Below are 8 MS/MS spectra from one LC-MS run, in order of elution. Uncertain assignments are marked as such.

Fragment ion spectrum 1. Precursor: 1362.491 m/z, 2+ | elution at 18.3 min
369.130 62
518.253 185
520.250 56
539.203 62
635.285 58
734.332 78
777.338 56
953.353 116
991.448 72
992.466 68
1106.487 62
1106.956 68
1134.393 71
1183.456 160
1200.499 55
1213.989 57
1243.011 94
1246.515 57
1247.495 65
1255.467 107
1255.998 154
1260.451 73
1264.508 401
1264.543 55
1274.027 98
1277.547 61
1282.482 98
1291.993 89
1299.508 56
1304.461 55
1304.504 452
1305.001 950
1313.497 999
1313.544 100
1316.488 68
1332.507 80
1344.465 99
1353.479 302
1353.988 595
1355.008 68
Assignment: EGEAAGGDHETES(+79.97)TS(+79.97)DKETDIDDR
Est. probability: 35%
Could also be: EGEAAGGDHETEST(+79.97)S(+79.97)DKETDIDDR, probability 15%; EGEAAGGDHETES(+79.97)T(+79.97)SDKETDIDDR, probability 5%
The peaks do not settle the modification site.
Precursor neutral mass: 2722.967 Da
Annotation for the leading candidate:
369.130 62 ?
518.253 185 y4
520.250 56 ?
539.203 62 ?
635.285 58 ?
734.332 78 y6
777.338 56 ?
953.353 116 b10
991.448 72 ?
992.466 68 ?
1106.487 62 y9
1106.956 68 ?
1134.393 71 ?
1183.456 160 ?
1200.499 55 ?
1213.989 57 ?
1243.011 94 ?
1246.515 57 ?
1247.495 65 ?
1255.467 107 y10-H2O
1255.998 154 ?
1260.451 73 y22-H2O++
1264.508 401 ?
1264.543 55 ?
1274.027 98 ?
1277.547 61 ?
1282.482 98 ?
1291.993 89 ?
1299.508 56 ?
1304.461 55 ?
1304.504 452 ?
1305.001 950 ?
1313.497 999 precursor-H3PO4++
1313.544 100 ?
1316.488 68 ?
1332.507 80 ?
1344.465 99 ?
1353.479 302 precursor-H2O++
1353.988 595 precursor-H2O++ 13C
1355.008 68 ?

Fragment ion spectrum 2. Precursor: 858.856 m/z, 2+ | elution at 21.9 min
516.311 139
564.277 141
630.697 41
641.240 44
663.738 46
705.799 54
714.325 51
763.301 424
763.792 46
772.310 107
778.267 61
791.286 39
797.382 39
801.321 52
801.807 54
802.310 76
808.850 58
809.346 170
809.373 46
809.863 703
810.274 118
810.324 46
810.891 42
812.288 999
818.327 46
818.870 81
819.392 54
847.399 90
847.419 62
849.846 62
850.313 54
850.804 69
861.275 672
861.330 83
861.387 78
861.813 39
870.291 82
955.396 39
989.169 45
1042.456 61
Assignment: S(+79.97)ESARGSDSEDEVLR
Est. probability: 25%
Could also be: SESARGS(+79.97)DSEDEVLR, probability 20%; SES(+79.97)ARGSDSEDEVLR, probability 15%
The peaks do not settle the modification site.
Precursor neutral mass: 1715.697 Da
Annotation for the leading candidate:
516.311 139 y4
564.277 141 ?
630.697 41 ?
641.240 44 ?
663.738 46 ?
705.799 54 ?
714.325 51 ?
763.301 424 b14-NH3++
763.792 46 ?
772.310 107 b8-H3PO4
778.267 61 ?
791.286 39 ?
797.382 39 ?
801.321 52 ?
801.807 54 ?
802.310 76 ?
808.850 58 ?
809.346 170 ?
809.373 46 ?
809.863 703 precursor-H3PO4++
810.274 118 ?
810.324 46 ?
810.891 42 ?
812.288 999 ?
818.327 46 ?
818.870 81 ?
819.392 54 ?
847.399 90 ?
847.419 62 y7
849.846 62 precursor-H2O++
850.313 54 ?
850.804 69 ?
861.275 672 ?
861.330 83 ?
861.387 78 ?
861.813 39 ?
870.291 82 b8
955.396 39 ?
989.169 45 ?
1042.456 61 ?

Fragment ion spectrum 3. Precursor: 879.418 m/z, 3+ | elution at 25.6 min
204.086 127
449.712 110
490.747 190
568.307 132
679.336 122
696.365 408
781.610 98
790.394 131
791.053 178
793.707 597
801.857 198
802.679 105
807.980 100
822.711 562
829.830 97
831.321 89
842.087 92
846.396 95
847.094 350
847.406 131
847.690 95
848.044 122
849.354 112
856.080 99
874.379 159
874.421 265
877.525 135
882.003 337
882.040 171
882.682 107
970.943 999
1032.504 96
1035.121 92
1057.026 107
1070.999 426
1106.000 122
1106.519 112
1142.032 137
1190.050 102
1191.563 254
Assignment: AVSPAAAQPPS(+79.97)PSSAEKPGDEPGRPR
Est. probability: 60%
Precursor neutral mass: 2635.232 Da
Annotation:
204.086 127 ?
449.712 110 ?
490.747 190 y9++
568.307 132 b7
679.336 122 b8-NH3
696.365 408 b8
781.610 98 ?
790.394 131 y15++
791.053 178 ?
793.707 597 y23+++
801.857 198 ?
802.679 105 ?
807.980 100 ?
822.711 562 y24+++
829.830 97 ?
831.321 89 ?
842.087 92 ?
846.396 95 ?
847.094 350 ?
847.406 131 ?
847.690 95 ?
848.044 122 ?
849.354 112 ?
856.080 99 ?
874.379 159 ?
874.421 265 ?
877.525 135 ?
882.003 337 ?
882.040 171 ?
882.682 107 ?
970.943 999 y18++
1032.504 96 ?
1035.121 92 ?
1057.026 107 y21-H3PO4++
1070.999 426 ?
1106.000 122 y21++
1106.519 112 ?
1142.032 137 ?
1190.050 102 y23++
1191.563 254 ?

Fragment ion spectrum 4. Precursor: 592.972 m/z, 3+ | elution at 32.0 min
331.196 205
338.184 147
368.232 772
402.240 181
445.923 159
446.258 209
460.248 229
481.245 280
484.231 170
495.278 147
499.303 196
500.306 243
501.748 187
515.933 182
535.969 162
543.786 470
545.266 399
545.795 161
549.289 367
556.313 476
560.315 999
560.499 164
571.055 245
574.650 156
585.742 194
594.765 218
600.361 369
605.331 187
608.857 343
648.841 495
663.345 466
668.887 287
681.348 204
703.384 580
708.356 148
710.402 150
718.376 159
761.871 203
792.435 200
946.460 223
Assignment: TLEHSLPPS(+79.97)PRPLPR
Est. probability: 90%
Modifications: phosphorylation on S9 | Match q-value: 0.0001 | From protein: Epidermal growth factor receptor kinase substrate 8-like protein 3 (EPS8L3, Q8TE67) | Protein's organism: Homo sapiens | Precursor neutral mass: 1775.894 Da
Annotation:
331.196 205 ?
338.184 147 ?
368.232 772 y6++
402.240 181 ?
445.923 159 ?
446.258 209 ?
460.248 229 ?
481.245 280 b4
484.231 170 ?
495.278 147 ?
499.303 196 ?
500.306 243 ?
501.748 187 ?
515.933 182 ?
535.969 162 ?
543.786 470 ?
545.266 399 ?
545.795 161 ?
549.289 367 ?
556.313 476 ?
560.315 999 precursor-H3PO4+++
560.499 164 ?
571.055 245 ?
574.650 156 ?
585.742 194 ?
594.765 218 ?
600.361 369 ?
605.331 187 y10++
608.857 343 ?
648.841 495 y11++
663.345 466 b6-H2O
668.887 287 ?
681.348 204 b6
703.384 580 ?
708.356 148 y12-H2O++
710.402 150 ?
718.376 159 ?
761.871 203 ?
792.435 200 ?
946.460 223 ?

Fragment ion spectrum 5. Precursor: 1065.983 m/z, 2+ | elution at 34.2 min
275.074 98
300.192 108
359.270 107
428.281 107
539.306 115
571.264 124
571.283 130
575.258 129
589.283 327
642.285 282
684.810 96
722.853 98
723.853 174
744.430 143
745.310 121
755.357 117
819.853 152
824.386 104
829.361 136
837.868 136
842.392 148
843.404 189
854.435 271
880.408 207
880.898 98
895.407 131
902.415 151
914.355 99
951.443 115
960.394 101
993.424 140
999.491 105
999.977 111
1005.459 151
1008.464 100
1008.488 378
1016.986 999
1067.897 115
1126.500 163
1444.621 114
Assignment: IVSSSDVGHDEYSTQS(+79.97)LVK
Est. probability: 85%
Modifications: phosphorylation on S16 | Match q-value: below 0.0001 | From protein: Spectrin beta chain, non-erythrocytic 1 (SPTBN1, Q01082) | Protein's organism: Homo sapiens | Precursor neutral mass: 2129.951 Da
Annotation:
275.074 98 ?
300.192 108 b3
359.270 107 y3
428.281 107 y4-H3PO4
539.306 115 ?
571.264 124 b6-H2O
571.283 130 ?
575.258 129 ?
589.283 327 b6
642.285 282 ?
684.810 96 ?
722.853 98 y13-H3PO4++
723.853 174 ?
744.430 143 y7-H3PO4
745.310 121 ?
755.357 117 y6
819.853 152 ?
824.386 104 y7-H2O
829.361 136 y14++
837.868 136 b16-H3PO4++
842.392 148 y7
843.404 189 ?
854.435 271 ?
880.408 207 ?
880.898 98 ?
895.407 131 ?
902.415 151 ?
914.355 99 ?
951.443 115 ?
960.394 101 ?
993.424 140 ?
999.491 105 ?
999.977 111 ?
1005.459 151 y8
1008.464 100 ?
1008.488 378 ?
1016.986 999 precursor-H3PO4++
1067.897 115 ?
1126.500 163 b11
1444.621 114 ?

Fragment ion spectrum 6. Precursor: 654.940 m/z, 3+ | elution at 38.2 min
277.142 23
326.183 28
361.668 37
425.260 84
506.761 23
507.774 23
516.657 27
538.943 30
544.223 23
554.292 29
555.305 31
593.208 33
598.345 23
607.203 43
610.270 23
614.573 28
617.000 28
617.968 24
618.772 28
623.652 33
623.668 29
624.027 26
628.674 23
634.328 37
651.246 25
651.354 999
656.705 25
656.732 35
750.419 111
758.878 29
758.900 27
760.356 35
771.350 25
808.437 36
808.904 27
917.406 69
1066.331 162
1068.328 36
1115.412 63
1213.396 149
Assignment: S(+79.97)SVHSEEDDFVPELHR
Est. probability: 40%
Could also be: SS(+79.97)VHSEEDDFVPELHR, probability 25%; SSVHS(+79.97)EEDDFVPELHR, probability 25%
The peaks do not settle the modification site.
From protein: Rho GTPase-activating protein 32 (ARHGAP32, A7KAX9) | Protein's organism: Homo sapiens | Precursor neutral mass: 1961.798 Da
Annotation for the leading candidate:
277.142 23 ?
326.183 28 y5++
361.668 37 ?
425.260 84 y3
506.761 23 y8++
507.774 23 ?
516.657 27 ?
538.943 30 ?
544.223 23 ?
554.292 29 ?
555.305 31 ?
593.208 33 ?
598.345 23 ?
607.203 43 b10++
610.270 23 ?
614.573 28 ?
617.000 28 ?
617.968 24 ?
618.772 28 ?
623.652 33 ?
623.668 29 ?
624.027 26 ?
628.674 23 ?
634.328 37 y5-NH3
651.246 25 ?
651.354 999 y5
656.705 25 ?
656.732 35 b11++
750.419 111 y6
758.878 29 ?
758.900 27 ?
760.356 35 ?
771.350 25 ?
808.437 36 ?
808.904 27 ?
917.406 69 ?
1066.331 162 b9
1068.328 36 ?
1115.412 63 b10-H3PO4
1213.396 149 b10

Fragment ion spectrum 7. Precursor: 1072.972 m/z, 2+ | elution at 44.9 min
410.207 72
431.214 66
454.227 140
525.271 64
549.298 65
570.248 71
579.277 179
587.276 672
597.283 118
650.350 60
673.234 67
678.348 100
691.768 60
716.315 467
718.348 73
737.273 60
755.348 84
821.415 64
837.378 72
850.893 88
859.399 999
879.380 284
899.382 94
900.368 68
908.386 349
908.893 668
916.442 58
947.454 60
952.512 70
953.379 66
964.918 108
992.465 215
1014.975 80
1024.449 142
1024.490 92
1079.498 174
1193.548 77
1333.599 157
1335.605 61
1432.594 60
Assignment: ESLPSTVS(+79.97)ANSLYEPEGER
Est. probability: 95%
Modifications: phosphorylation on S8 | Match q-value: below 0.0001 | From protein: Arf-GAP with coiled-coil, ANK repeat and PH domain-containing protein 2 (ACAP2, Q15057) | Protein's organism: Homo sapiens | Precursor neutral mass: 2143.929 Da
Annotation:
410.207 72 ?
431.214 66 ?
454.227 140 ?
525.271 64 ?
549.298 65 ?
570.248 71 y5-NH3
579.277 179 ?
587.276 672 y5
597.283 118 y10++
650.350 60 ?
673.234 67 ?
678.348 100 ?
691.768 60 ?
716.315 467 y6
718.348 73 ?
737.273 60 ?
755.348 84 ?
821.415 64 ?
837.378 72 ?
850.893 88 ?
859.399 999 y16-H3PO4++
879.380 284 y7
899.382 94 y16-H2O++
900.368 68 ?
908.386 349 y16++
908.893 668 y16++ 13C
916.442 58 ?
947.454 60 ?
952.512 70 ?
953.379 66 ?
964.918 108 y17++
992.465 215 y8
1014.975 80 ?
1024.449 142 ?
1024.490 92 ?
1079.498 174 y9
1193.548 77 y10
1333.599 157 y12-H3PO4
1335.605 61 ?
1432.594 60 ?

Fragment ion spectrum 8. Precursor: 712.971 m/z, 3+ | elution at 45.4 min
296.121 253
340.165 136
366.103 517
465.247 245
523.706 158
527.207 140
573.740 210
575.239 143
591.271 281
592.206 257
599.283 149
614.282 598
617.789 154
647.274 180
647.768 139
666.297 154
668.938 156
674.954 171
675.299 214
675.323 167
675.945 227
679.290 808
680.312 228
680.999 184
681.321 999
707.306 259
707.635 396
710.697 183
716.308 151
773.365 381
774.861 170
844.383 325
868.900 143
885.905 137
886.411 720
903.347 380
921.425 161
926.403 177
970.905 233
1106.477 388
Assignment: T(+79.97)PSPEPVDKDFYSEFGNK
Est. probability: 60%
Could also be: TPS(+79.97)PEPVDKDFYSEFGNK, probability 40%
The peaks do not settle the modification site.
From protein: Nischarin (NISCH, Q9Y2I1) | Protein's organism: Homo sapiens | Precursor neutral mass: 2135.891 Da
Annotation for the leading candidate:
296.121 253 ?
340.165 136 ?
366.103 517 b3
465.247 245 y4
523.706 158 ?
527.207 140 ?
573.740 210 b10++
575.239 143 ?
591.271 281 b6-H3PO4
592.206 257 b5
599.283 149 ?
614.282 598 ?
617.789 154 y10++
647.274 180 b11++
647.768 139 ?
666.297 154 y11-H2O++
668.938 156 ?
674.954 171 ?
675.299 214 y11++
675.323 167 ?
675.945 227 ?
679.290 808 ?
680.312 228 precursor-H3PO4+++
680.999 184 ?
681.321 999 y6
707.306 259 precursor-NH3+++
707.635 396 precursor-NH3+++ 13C
710.697 183 ?
716.308 151 ?
773.365 381 y13++
774.861 170 ?
844.383 325 y7
868.900 143 ?
885.905 137 ?
886.411 720 y15++
903.347 380 b8
921.425 161 ?
926.403 177 ?
970.905 233 ?
1106.477 388 y9

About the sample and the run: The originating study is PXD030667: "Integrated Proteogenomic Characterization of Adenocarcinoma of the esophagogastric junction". The sample was sourced from Homo sapiens. Proteolysis was carried out with trypsin. Analysis was carried out on autoflex.